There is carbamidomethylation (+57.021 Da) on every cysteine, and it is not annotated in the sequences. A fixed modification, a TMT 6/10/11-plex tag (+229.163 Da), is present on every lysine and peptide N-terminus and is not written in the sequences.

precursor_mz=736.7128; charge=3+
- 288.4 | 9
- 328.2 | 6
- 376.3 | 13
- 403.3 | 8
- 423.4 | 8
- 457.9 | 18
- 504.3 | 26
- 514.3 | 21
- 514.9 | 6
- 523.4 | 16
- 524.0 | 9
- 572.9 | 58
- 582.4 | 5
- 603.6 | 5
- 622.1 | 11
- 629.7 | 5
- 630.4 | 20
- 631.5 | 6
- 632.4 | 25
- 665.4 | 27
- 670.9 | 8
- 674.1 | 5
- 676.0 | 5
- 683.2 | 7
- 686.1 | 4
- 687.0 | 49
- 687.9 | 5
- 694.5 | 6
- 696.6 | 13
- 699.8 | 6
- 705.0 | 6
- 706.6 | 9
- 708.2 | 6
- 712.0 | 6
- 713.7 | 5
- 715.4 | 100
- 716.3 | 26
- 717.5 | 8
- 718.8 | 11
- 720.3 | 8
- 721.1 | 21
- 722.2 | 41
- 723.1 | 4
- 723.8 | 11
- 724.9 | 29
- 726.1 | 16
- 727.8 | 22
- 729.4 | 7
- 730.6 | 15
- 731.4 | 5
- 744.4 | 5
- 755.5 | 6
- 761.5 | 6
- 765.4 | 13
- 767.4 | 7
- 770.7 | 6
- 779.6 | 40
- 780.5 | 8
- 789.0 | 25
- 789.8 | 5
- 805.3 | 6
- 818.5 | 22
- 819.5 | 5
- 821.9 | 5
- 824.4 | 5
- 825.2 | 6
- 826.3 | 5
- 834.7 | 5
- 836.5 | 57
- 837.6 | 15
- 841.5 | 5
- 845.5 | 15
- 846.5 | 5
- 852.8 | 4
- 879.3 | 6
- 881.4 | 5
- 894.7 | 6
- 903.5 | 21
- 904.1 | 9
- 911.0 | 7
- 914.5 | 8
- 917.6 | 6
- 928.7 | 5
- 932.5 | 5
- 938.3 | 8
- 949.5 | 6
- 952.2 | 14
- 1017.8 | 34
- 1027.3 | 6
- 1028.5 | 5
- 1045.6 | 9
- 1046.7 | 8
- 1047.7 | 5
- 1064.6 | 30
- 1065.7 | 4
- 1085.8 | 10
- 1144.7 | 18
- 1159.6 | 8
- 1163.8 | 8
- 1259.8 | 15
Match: GEAGSDVSLVDLGFQTDLR, 0.99
Molecular formula: C92[13C]4H155N24[15N]O34; Calculated monoisotopic mass: 2207.1273 Da; Bonds covered: 11 of 18; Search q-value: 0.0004; Organism: Mus musculus; Neutral mass: 2207.117 Da; Residues the ladder does not order: G1-V7, D17-L18
Annotated peaks:
mz,ion
403.3,y3
504.3,y4
523.4,b9^2
572.9,b10^2
582.4,y10^2
632.4,y5
687.0,b12^2
706.6,b13-H2O^2
715.4,b13^2
761.5,y6-H2O
779.6,y6
780.5,y6 13C
789.0,b14^2
818.5,y7-H2O
836.5,y7
837.6,y7 13C
845.5,b7
846.5,b7 13C
903.5,b16^2
914.5,b8-H2O
932.5,b8
949.5,y8
952.2,b17-H2O^2
1017.8,b18^2
1045.6,b9
1064.6,y9
1065.7,y9 13C
1144.7,b10
1163.8,y10

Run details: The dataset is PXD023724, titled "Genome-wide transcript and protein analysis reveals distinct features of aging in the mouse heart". The sample analysed here came from Mus musculus. Sample details: strain: Diversity Outbred; material: heart; mixed in run: 10 mice of ages 6, 12 and 18 months, both sexes. Cleavage enzyme: trypsin. Fragment spectra were generated by CID and measured on Orbitrap Fusion. MS2 resolution: low (0.5 m/z tolerance).